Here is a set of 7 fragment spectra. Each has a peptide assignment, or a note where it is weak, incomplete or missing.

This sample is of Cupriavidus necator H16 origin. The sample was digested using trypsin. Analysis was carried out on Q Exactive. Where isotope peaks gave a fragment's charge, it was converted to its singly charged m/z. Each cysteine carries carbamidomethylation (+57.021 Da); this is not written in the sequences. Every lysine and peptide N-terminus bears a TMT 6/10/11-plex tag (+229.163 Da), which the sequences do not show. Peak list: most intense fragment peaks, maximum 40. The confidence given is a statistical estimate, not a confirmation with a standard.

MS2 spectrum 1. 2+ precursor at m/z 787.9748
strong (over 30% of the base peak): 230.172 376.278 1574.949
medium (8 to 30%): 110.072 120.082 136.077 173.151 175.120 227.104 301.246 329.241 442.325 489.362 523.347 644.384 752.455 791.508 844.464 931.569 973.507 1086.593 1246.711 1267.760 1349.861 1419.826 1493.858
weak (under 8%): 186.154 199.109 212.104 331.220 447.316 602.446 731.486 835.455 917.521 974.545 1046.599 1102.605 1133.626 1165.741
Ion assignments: nothing assigned
Candidate sequences: unassigned

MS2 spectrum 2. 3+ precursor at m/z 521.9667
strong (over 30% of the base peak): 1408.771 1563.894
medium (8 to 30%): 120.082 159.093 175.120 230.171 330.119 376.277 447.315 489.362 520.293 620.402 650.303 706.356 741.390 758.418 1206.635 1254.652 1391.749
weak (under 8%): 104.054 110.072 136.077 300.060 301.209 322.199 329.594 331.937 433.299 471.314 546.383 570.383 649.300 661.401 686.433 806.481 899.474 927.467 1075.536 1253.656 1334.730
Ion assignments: 376.277 [y1+ +K] | 489.362 [y2+ +L] | 620.402 [y3+ +M] | 806.481 [y4+ +W] | 301.209 [b1+ +A] | 322.199 [b3++ +WR] | 758.418 [b4+ +D] | 1075.536 [b6+ +WM] | 741.390 [b4-NH3+] | 927.467 [b5-NH3+] | 1563.894 [prec+] | 104.054 [M immonium] | 159.093 [W immonium] | 230.171 [intact tag]
Candidate sequences:
1) AWRDWMLK: 0.95
Modified residues: only the fixed ones
Precursor mass error: -0.9 ppm
Cleavages seen: 6 of 7

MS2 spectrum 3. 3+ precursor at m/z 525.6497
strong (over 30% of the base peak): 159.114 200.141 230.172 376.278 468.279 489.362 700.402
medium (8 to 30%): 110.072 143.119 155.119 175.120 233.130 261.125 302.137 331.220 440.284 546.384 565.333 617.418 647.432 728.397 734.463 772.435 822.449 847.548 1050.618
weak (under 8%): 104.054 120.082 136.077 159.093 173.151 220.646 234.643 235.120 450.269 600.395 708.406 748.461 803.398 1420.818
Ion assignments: 376.278 [y1+ +K] | 489.362 [y2+ +L] | 546.384 [y3+ +G] | 647.432 [y4+ +T] | 734.463 [y5+ +S] | 847.548 [y6+ +I] | 331.220 [b1+ +T] | 468.279 [b2+ +H] | 234.643 [b2++] | 565.333 [b3+ +P] | 728.397 [b4+ +Y] | 450.269 [b2-H2O+] | 440.284 [a2+] | 700.402 [a4+] | 233.130 [internal PY-CO] | 235.120 [internal HP] | 261.125 [internal PY] | 110.072 [H immonium] | 136.077 [Y immonium] | 230.172 [intact tag]
Candidate sequences:
1) THPYISTGLK: 0.99
Modified residues: only the fixed ones
Precursor mass error: +2.5 ppm
Cleavages seen: 9 of 9

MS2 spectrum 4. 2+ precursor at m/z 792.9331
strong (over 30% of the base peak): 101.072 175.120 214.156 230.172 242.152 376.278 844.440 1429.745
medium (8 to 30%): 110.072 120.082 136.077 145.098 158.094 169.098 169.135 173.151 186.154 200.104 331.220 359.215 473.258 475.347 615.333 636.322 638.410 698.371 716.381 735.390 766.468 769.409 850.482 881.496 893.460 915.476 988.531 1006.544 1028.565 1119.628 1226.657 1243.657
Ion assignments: 175.120 [y1+ +R] | 850.482 [y7+] | 1226.657 [y10+ +NYV] | 359.215 [b1+ +E] | 473.258 [b2+ +N] | 636.322 [b3+ +Y] | 735.390 [b4+ +V] | 893.460 [b6+ +GT] | 1006.544 [b7+ +L] | 1119.628 [b8+ +I] | 158.094 [y1-NH3+] | 988.531 [b7-H2O+] | 331.220 [a1+] | 101.072 [Q immonium] | 136.077 [Y immonium] | 230.172 [intact tag]
Candidate sequences:
1) ENYVGTLIYQR: 0.95
Modified residues: only the fixed ones
Precursor mass error: +0.4 ppm
Cleavages seen: 8 of 10

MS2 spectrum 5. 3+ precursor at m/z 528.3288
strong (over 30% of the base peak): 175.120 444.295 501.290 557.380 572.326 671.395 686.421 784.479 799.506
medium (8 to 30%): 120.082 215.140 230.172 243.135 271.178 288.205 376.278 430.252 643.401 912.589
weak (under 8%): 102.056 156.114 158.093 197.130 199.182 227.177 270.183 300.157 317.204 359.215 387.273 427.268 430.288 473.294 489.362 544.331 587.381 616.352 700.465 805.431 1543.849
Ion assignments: 175.120 [y1+ +R] | 288.205 [y2+ +I] | 387.273 [y3+ +V] | 444.295 [y4+ +G] | 557.380 [y5+ +I] | 686.421 [y6+ +E] | 799.506 [y7+ +L] | 912.589 [y8+ +L] | 359.215 [b1+ +E] | 430.252 [b2+ +A] | 501.290 [b3+ +A] | 572.326 [b4+ +A] | 671.395 [b5+ +V] | 784.479 [b6+ +L] | 158.093 [y1-NH3+] | 271.178 [y2-NH3+] | 427.268 [y4-NH3+] | 473.294 [a3+] | 544.331 [a4+] | 643.401 [a5+] | 199.182 [internal LL-CO] | 215.140 [internal LE-CO] | 227.177 [internal LL] | 243.135 [internal LE] | 270.183 [internal IGV] | 300.157 [internal EIG] | 102.056 [E immonium] | 230.172 [intact tag]
Candidate sequences:
1) EAAAVLLEIGVIR: 0.99
Modified residues: only the fixed ones
Precursor mass error: -0.7 ppm
Cleavages seen: 12 of 12

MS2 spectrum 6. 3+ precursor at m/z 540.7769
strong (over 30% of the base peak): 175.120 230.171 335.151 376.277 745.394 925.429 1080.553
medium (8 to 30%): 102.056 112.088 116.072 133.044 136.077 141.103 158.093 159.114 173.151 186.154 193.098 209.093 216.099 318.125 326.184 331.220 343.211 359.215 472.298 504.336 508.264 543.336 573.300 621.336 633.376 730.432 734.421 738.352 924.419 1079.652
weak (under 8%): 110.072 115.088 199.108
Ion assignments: nothing assigned
Candidate sequences: unknown

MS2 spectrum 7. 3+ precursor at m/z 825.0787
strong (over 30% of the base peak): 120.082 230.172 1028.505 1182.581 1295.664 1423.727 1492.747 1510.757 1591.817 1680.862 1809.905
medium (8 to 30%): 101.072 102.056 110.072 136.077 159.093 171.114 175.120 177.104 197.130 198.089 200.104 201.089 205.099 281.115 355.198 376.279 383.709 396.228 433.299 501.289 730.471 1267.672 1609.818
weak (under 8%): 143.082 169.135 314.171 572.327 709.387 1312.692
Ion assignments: nothing assigned
Candidate sequences: no reliable match